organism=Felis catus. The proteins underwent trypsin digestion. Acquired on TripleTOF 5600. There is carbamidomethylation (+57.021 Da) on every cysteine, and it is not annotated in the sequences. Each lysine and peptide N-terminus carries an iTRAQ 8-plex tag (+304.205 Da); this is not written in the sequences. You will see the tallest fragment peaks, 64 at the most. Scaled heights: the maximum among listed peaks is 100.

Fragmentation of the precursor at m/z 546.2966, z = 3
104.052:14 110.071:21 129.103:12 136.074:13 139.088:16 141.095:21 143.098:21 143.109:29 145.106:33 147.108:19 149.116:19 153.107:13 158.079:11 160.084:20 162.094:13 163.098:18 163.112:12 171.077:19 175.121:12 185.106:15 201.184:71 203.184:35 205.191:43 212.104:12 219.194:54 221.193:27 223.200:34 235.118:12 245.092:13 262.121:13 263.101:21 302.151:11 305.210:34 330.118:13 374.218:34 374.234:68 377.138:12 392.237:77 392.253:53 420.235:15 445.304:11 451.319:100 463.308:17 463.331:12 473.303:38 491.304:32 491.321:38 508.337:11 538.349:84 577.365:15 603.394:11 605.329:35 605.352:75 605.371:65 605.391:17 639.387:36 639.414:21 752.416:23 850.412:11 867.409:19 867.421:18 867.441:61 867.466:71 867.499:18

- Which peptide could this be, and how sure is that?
  SVNFDMTSK [0.99]

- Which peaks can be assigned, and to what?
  [(104.052, "immonium M"), (305.210, "intact tag"), (392.237, "b1"), (451.319, "y1"), (463.308, "a2"), (473.303, "b2-H2O"), (491.321, "b2"), (538.349, "y2"), (577.365, "a3"), (605.352, "b3"), (639.387, "y3"), (752.416, "b4"), (850.412, "b5-NH3"), (867.441, "b5"), (867.466, "y5-H2O")]

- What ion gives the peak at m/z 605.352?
  The identity of the m/z 605.352 peak is b3: the first 3 residues (SVN), charge 1+.

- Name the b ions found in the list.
  b1, b2, b3, b4 and b5.

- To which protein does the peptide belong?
  BRO1 domain-containing protein (PDCD6IP, A0ABI7WEA7), residues 575 to 583.

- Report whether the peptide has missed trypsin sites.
  Missed cleavages: none.